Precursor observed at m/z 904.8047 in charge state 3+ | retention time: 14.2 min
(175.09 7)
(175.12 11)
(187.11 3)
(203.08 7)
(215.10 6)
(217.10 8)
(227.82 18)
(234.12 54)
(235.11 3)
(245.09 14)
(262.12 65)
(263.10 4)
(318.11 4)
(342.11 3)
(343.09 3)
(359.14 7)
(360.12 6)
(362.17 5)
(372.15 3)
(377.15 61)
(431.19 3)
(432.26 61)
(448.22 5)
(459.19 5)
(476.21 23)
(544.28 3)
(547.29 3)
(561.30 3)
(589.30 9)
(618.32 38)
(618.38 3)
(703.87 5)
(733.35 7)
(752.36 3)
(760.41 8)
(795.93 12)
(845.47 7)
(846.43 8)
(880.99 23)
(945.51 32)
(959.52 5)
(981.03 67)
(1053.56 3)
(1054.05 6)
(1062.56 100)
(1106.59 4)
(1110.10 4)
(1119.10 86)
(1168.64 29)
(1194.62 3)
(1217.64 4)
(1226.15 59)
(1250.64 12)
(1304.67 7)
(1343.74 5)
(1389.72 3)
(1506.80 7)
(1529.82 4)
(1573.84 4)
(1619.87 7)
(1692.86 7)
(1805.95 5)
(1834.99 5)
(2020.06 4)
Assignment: NFDVLYAEAVALRGSFLLDADGTVR (favoured) or NFDVLYAEAVALRGSFLIDADGTVR (outside chance)
I/L variants: identical fragment masses.
Observed mass: 2711.392 Da
Peak assignments for the leading candidate: 175.12 is y1, 432.26 is y4, 547.29 is y5, 618.32 is y6, 733.35 is y7, 846.43 is y8, 959.52 is y9, 1106.59 is y10, 1250.64 is y12, 703.87 is y13 2+, 795.93 is y15 2+, 845.47 is y16 2+, 880.99 is y17 2+, 945.51 is y18 2+, 981.03 is y19 2+, 1062.56 is y20 2+, 1119.10 is y21 2+, 1168.64 is y22 2+, 1226.15 is y23 2+, 262.12 is b2, 377.15 is b3, 476.21 is b4, 589.30 is b5, 752.36 is b6, 1389.72 is y13-NH3, 1573.84 is y15-NH3, 1053.56 is y20-H2O 2+, 1054.05 is y20-NH3 2+, 1110.10 is y21-H2O 2+, 1217.64 is y23-NH3 2+, 245.09 is b2-NH3, 359.14 is b3-H2O, 360.12 is b3-NH3, 459.19 is b4-NH3, 234.12 is a2, 448.22 is a4, 561.30 is a5, 187.11 is int(DV-CO), 215.10 is int(DV), 235.11 is int(YA), 263.10 is int(FD), 362.17 is int(FDV)

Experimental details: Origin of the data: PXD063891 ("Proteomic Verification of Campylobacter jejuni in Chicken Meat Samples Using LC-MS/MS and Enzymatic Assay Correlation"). Species: Campylobacter jejuni. Enzymatic digestion was performed using trypsin. Acquired on Orbitrap Exploris 240.